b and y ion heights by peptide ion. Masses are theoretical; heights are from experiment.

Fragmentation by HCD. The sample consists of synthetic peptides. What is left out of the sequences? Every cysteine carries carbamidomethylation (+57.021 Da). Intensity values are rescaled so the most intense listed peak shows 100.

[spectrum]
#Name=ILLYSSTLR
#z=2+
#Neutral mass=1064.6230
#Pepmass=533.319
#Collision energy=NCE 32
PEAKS
• 175.119   5 "y1"
• 227.175   54 "b2"
• 340.259   6 "b3"
• 389.251   2 "y3"
• 476.283   6 "y4"
• 563.315   38 "y5"
• 726.378   67 "y6"
• 839.462   100 "y7"
• 952.546   16 "y8"

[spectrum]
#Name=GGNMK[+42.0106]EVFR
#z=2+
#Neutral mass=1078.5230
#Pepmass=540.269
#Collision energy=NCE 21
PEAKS
• 175.119   37 "y1"
• 229.093   33 "b3"
• 322.187   61 "y2"
• 360.134   22 "b4"
• 421.256   29 "y3"
• 426.226   32 "y6++"
• 483.247   64 "y7++"
• 530.239   18 "b5"
• 550.298   81 "y4"
• 659.282   17 "b6"
• 720.404   100 "y5"
• 758.350   26 "b7"
• 851.444   50 "y6"
• 905.419   8 "b8"

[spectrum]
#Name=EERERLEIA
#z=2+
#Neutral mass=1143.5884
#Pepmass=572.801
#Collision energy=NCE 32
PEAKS
• 203.139   12 "y2"
• 259.092   2 "b2"
• 350.672   12 "b5++"
• 407.214   6 "b6++"
• 415.194   5 "b3"
• 443.759   33 "y7++"
• 471.736   52 "b7++"
• 508.280   100 "y8++"
• 528.278   23 "b8++"
• 544.236   5 "b4"
• 601.367   10 "y5"
• 730.409   8 "y6"

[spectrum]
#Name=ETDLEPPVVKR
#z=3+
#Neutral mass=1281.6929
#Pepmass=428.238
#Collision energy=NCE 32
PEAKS
• 175.119   17 "y1"
• 231.098   2 "b2"
• 251.179   2 "y4++"
• 299.705   40 "y5++"
• 303.214   8 "y2"
• 346.124   2 "b3"
• 348.232   100 "y6++"
• 402.282   21 "y3"
• 501.351   17 "y4"
• 598.404   81 "y5"
• 695.456   50 "y6"
• 824.499   5 "y7"

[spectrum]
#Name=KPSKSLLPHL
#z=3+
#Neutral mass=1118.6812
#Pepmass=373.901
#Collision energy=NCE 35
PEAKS
• 132.102   8 "y1"
• 157.097   12 "b3++"
• 226.155   7 "b2"
• 269.161   55 "y2"
• 313.187   17 "b3"
• 321.203   1 "b6++"
• 366.214   100 "y3"
• 377.745   2 "b7++"
• 404.258   5 "y7++"
• 426.271   3 "b8++"
• 441.282   3 "b4"
• 447.774   3 "y8++"
• 479.298   11 "y4"
• 496.300   12 "y9++"
• 592.382   4 "y5"
• 641.398   2 "b6"
• 679.414   14 "y6"
• 754.482   2 "b7"
• 807.509   5 "y7"
• 894.541   7 "y8"

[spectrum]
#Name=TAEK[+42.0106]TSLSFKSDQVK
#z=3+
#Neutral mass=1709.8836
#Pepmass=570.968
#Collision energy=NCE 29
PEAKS
• 147.113   14 "y1"
• 173.092   37 "b2"
• 246.181   4 "y2"
• 302.135   2 "b3"
• 374.240   5 "y3"
• 426.235   2 "y7++"
• 469.751   11 "y8++"
• 472.240   2 "b4"
• 569.809   20 "y10++"
• 576.299   11 "y5"
• 620.333   70 "y11++"
• 704.394   11 "y6"
• 705.385   61 "y12++"
• 769.907   100 "y13++"
• 805.425   24 "y14++"
• 851.462   11 "y7"
• 938.494   19 "y8"
• 1051.578   4 "y9"
• 1138.610   10 "y10"
• 1239.658   10 "y11"